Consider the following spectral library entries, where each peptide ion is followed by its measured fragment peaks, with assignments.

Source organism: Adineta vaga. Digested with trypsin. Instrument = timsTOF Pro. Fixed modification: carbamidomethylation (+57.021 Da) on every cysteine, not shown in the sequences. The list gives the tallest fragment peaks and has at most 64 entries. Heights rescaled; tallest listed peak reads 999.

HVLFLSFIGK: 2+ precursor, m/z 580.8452
204.125 28
209.141 152 a2
209.169 45
213.084 28
235.109 50 int. SF
237.135 233 b2
317.224 91
318.221 32
330.181 132
332.210 223 b3-H2O
349.196 29
350.222 177 b3
416.254 39
429.250 31
443.266 129
461.278 105 int. LFLS
464.287 130 y4
469.297 118 a4
470.321 29
471.247 29
477.249 95
495.263 40 int. FLSF
496.795 32
497.284 146 b4
535.812 30
542.332 48
551.317 233 y5
571.841 43 p-H2O 2+
585.349 28
590.336 166
591.328 55
594.330 45
608.343 87
609.344 99
610.371 134 b5
651.401 44
652.380 40
664.404 179 y6
669.399 50
676.417 48
679.391 553 b6-H2O
693.424 49
697.404 259 b6
721.430 38
732.377 53
746.411 40
798.481 36
811.473 265 y7
816.477 102 a7
820.501 29
826.466 271 b7-H2O
835.488 29
837.468 44
844.476 226 b7
846.470 124
860.480 46
865.445 29
894.536 47
924.556 999 y8
929.564 53 a8
931.577 29
957.559 97 b8
1023.629 244 y9
1033.599 51
Certainty: 99%